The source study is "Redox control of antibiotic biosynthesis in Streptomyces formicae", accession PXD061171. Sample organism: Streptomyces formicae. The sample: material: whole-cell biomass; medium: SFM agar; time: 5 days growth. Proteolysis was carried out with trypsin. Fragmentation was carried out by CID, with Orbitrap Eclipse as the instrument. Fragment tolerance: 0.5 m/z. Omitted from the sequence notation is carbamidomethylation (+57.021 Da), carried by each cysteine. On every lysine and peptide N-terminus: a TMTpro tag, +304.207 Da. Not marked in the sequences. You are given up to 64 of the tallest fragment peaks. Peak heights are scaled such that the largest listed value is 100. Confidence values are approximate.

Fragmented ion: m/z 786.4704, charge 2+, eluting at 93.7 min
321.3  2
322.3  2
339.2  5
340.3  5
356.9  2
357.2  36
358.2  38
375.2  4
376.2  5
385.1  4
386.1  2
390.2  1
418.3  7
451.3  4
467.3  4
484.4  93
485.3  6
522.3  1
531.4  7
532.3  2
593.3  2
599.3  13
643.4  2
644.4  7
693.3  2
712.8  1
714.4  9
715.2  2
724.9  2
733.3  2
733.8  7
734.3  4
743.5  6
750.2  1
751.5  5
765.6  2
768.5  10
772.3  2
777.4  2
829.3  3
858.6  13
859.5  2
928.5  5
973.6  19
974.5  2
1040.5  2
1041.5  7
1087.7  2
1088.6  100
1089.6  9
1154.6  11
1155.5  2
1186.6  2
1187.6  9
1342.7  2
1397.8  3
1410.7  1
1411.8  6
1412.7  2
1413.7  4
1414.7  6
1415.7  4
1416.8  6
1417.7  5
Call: LLLVDDDPLVR - 90%; alternatively LLIVDDDPLVR - 10%
Leucine and isoleucine cannot be told apart here.
Modifications: only the fixed ones
Chemical formula: C65[13C]7H123N15[15N]2O21
Matched intensity: 62%
Precursor neutral mass: 1570.926 Da
Order not fixed by the main ion series: P8-V10
What each peak is, assuming the first: {"b7": 1088.6, "y4": 484.4, "b6": 973.6, "b5": 858.6, "y5": 599.3, "y10": 1154.6, "b7 isotope": 1089.6, "y6": 714.4, "b1": 418.3, "y9": 1041.5, "b3": 644.4, "b2": 531.4, "y4 isotope": 485.3, "b4": 743.5, "y8": 928.5, "y4-NH3": 467.3, "b10": 1397.8, "y7": 829.3, "b6 isotope": 974.5, "b5 isotope": 859.5, "y6 isotope": 715.2, "b2 isotope": 532.3, "y10 isotope": 1155.5, "a1": 390.2}